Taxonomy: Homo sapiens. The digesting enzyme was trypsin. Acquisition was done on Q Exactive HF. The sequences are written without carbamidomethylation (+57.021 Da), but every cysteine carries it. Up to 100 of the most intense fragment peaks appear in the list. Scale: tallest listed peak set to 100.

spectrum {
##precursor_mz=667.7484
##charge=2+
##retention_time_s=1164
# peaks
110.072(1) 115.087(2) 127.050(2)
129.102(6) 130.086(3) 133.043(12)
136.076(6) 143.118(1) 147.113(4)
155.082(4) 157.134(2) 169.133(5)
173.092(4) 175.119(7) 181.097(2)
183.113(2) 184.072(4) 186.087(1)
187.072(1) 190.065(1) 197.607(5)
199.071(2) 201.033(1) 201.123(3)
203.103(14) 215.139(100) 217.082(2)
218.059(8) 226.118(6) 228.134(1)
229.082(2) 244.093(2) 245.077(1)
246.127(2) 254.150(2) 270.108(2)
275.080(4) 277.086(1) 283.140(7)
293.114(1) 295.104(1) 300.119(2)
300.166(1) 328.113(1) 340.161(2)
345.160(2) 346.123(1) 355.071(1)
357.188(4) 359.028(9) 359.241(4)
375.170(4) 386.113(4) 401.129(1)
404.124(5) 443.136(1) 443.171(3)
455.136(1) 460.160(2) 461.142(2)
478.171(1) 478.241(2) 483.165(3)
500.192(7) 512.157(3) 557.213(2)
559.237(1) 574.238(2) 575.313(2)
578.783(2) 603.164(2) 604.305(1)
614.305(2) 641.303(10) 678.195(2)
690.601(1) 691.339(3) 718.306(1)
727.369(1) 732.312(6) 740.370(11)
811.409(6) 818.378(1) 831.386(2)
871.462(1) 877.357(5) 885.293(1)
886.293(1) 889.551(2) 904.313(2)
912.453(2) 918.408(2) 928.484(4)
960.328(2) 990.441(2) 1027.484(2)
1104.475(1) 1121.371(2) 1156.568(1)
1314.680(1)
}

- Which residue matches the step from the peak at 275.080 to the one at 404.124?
  Here the gap is 129.044, a match for glutamate (E) with its residue mass of 129.043.

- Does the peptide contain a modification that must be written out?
  Modifications to report: none.

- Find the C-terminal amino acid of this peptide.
  Residue: valine (V).

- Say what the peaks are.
  - y2 +PV, 215.139
- y3 +C, 375.170
- b2 +GC, 218.059
- b3 +G, 275.080
- b4 +E, 404.124
- b5 +G, 461.142
- b7 +CG, 678.195
- b10 +PQG, 960.328
- b4-18, 386.113
- b5-18, 443.136
- b6-18, 603.164
- b9-18, 885.293
- a2, 190.065
- internal GEG, 244.093
- internal GPQ, 283.140
- internal GPQG, 340.161
- internal CGPQ, 443.171
- imm(C(cam)), 133.043
- b9-18 isotope, 886.293

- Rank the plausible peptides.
  GCGEGCGPQGCPV
Match confidence: 99%
Next best: n/a

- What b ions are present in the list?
  b2, b3, b4, b5, b7 and b10.

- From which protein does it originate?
  IgGFc-binding protein (FCGBP, Q9Y6R7), residues 5023 to 5035.